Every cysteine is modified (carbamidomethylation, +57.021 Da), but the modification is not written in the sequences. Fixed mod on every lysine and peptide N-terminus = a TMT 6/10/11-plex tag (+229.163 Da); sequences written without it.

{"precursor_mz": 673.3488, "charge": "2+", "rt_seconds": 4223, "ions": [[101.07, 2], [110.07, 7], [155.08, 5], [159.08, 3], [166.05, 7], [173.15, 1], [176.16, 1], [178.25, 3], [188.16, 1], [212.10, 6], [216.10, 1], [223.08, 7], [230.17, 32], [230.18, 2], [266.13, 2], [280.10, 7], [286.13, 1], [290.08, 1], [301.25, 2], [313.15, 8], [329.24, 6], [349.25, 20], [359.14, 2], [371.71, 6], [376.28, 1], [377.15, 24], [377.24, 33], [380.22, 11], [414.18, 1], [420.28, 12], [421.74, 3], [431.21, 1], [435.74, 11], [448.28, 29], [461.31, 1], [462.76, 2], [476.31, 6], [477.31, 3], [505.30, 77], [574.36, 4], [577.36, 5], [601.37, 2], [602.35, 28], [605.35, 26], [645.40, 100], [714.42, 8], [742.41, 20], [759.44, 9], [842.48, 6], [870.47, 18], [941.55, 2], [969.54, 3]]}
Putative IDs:
* VFEHQVPGGM(+15.99)	98%
PTMs: oxidation on M10
Formula: C57[13C]4H93N14[15N]O17S
Calculated monoisotopic mass: 1344.6699 Da
Error: +9.8 ppm
Share of listed intensity explained: 38%
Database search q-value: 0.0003
Protein match: Acetyl-CoA carboxylase, biotin carboxyl carrier protein (Dhaf_3508, B8FQ65)
Residues: 291-300
Species: Desulfitobacterium hafniense
Observed mass: 1344.683 Da
Peptide ends: one end was not made by the enzyme
Annotation:
m/z 101.07: immonium Q
m/z 110.07: immonium H
m/z 159.08: y(2)-64
m/z 166.05: y(1)
m/z 212.10: int. PGG
m/z 216.10: y(3)-64
m/z 223.08: y(2)
m/z 230.17: tag ion
m/z 280.10: y(3)
m/z 301.25: a(1)
m/z 313.15: y(4)-64
m/z 329.24: b(1)
m/z 359.14: y(4)-18
m/z 377.15: y(4)
m/z 414.18: int. FEH
m/z 435.74: b(5)^2
m/z 476.31: b(2)
m/z 577.36: a(3)
m/z 605.35: b(3)
m/z 714.42: a(4)
m/z 742.41: b(4)
m/z 842.48: a(5)
m/z 870.47: b(5)
m/z 941.55: a(6)
m/z 969.54: b(6)

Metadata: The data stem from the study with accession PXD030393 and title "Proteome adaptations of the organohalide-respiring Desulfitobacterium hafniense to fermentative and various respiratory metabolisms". organism=Desulfitobacterium hafniense DCB-2. Sample details: strain: DCB-2; material: cells; extract: OFF-Gel peptide fraction; fraction: 04. Proteolytic enzyme: trypsin. Spectra were acquired by HCD fragmentation; the instrument was Orbitrap Fusion Lumos.